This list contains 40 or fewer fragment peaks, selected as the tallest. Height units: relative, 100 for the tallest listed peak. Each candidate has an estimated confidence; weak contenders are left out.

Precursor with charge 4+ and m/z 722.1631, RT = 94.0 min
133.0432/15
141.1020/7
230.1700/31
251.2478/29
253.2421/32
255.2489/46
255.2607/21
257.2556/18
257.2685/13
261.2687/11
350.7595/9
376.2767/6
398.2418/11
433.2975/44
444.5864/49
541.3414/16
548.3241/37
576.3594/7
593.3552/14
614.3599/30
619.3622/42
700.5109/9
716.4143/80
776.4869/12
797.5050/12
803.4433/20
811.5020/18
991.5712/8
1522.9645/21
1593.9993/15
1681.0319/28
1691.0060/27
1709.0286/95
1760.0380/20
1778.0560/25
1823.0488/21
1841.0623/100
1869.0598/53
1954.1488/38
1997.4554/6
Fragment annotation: [(376.28, "y1 +K[TMT6plex]"), (433.30, "y2 +G"), (548.32, "y3 +D"), (619.36, "y4 +A"), (716.41, "y5 +P"), (803.44, "y6 +S"), (700.51, "b2 +[TMT6plex]-LK[TMT6plex]"), (350.76, "b2 2+"), (811.50, "b11 2+"), (541.34, "b11 3+"), (1709.03, "b12 +S"), (1869.06, "b13 +C[Carbamidomethyl]"), (991.57, "b14 2+ +L"), (1691.01, "b12-H2O"), (1681.03, "a12"), (1841.06, "a13"), (133.04, "imm. C(cam)"), (230.17, "cleaved tag")]
Assignment: [TMT6plex]-LK[TMT6plex]PAVRPVC[Carbamidomethyl]AASC[Carbamidomethyl]LTSPADGK[TMT6plex]
Confidence in the match: 0.99
Formula: C117[13C]12H220N31[15N]3O35S2
Precursor error: -0.1 ppm
Explained intensity: 58%
Bond coverage: 11 of 20
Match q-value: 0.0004
Protein: Phosphatidylserine decarboxylase proenzyme, mitochondrial (PISD, A0A3Q2DJU1)

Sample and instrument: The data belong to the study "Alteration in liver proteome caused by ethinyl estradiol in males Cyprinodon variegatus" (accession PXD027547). The sample was obtained from Cyprinodon variegatus. Sample details: run type: fraction series; material: liver; sex: male; TMT mix: 5 ethinyl estradiol 100 ng/L pools and 5 solvent control (DMSO) pools; time: 7 days exposure. Proteins were digested with trypsin. What were the spectra measured on? LTQ Orbitrap Elite.